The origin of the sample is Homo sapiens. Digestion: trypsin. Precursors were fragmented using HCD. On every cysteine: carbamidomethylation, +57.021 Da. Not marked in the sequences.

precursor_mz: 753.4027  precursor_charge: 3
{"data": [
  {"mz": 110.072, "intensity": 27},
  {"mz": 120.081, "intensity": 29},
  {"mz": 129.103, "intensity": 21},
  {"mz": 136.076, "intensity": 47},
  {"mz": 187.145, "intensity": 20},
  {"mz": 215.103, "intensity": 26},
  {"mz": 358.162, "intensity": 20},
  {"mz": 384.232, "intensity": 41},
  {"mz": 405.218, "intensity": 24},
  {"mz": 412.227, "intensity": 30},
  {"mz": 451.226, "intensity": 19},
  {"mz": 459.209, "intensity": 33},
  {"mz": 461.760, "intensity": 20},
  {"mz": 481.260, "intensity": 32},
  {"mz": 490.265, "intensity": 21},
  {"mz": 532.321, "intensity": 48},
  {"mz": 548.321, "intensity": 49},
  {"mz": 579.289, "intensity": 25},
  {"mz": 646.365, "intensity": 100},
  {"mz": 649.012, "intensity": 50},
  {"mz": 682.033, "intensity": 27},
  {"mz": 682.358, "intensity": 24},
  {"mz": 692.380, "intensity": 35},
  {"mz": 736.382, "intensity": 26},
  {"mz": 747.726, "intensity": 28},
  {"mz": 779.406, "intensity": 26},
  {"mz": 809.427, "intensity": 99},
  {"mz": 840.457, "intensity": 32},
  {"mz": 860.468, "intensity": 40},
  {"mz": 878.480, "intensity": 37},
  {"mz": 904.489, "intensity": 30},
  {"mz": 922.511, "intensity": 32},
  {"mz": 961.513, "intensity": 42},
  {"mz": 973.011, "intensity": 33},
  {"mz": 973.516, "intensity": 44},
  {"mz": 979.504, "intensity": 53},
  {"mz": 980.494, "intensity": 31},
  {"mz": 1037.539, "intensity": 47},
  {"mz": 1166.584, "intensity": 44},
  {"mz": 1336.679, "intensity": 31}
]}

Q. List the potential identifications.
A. N[Deamidated]VVHQLSVTLEDLYNGATRK
How sure: 99%

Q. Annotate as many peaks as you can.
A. {"646.37": "y6", "809.43": "y7", "649.01": "y17^3+", "532.32": "y5", "136.08": "Y immonium", "1037.54": "y9", "973.52": "y17^2+ isotope", "1166.58": "y10", "961.51": "b9-H2O", "860.47": "b8-H2O", "878.48": "b8", "692.38": "b6", "459.21": "internal TLED", "973.01": "y17^2+", "840.46": "y15^2+", "481.26": "b9-H2O^2+", "922.51": "y8", "1336.68": "b12", "904.49": "y16^2+", "747.73": "prec-NH3^3+", "110.07": "H immonium", "682.03": "y18^3+", "779.41": "b7", "215.10": "b2", "579.29": "b5", "405.22": "y7^2+", "490.27": "b9^2+", "129.10": "y1-H2O", "461.76": "y8^2+", "358.16": "internal LED", "451.23": "b4"}